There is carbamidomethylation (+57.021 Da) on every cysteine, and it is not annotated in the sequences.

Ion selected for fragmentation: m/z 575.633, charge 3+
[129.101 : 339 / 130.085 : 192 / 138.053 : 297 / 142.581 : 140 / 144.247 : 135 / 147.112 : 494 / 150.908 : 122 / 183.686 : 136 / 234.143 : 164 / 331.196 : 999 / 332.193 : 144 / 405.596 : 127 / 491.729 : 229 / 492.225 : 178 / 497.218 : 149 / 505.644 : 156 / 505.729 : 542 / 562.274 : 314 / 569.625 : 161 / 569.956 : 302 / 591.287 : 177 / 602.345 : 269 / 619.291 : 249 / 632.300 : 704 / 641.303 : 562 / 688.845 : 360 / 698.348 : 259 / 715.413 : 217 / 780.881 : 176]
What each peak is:
  129.101 y_1-H2O+
  130.085 y_1-NH3+
  147.112 y_1+
  234.143 y_2+
  331.196 y_3+
  497.218 b_9-NH3++
  505.729 b_9++
  562.274 b_10++
  569.625 prec-H2O+++
  569.956 prec-NH3+++
  602.345 y_6+
  632.300 b_12-H2O++
  641.303 b_12++
  688.845 b_13-H2O++
  780.881 b_15-H2O++
First choice: RQVGGNCTHLGTIPSK
Match probability: 90%
PTMs: only the fixed ones
Molecular formula: C71H121N25O23S
Calculated monoisotopic mass: 1723.8788 Da
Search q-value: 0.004
Neutral mass: 1723.877 Da
Residues the ladder does not order: R1-H9, G11-T12

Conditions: The protease used was trypsin. Setup: Orbitrap Exploris 480, HCD.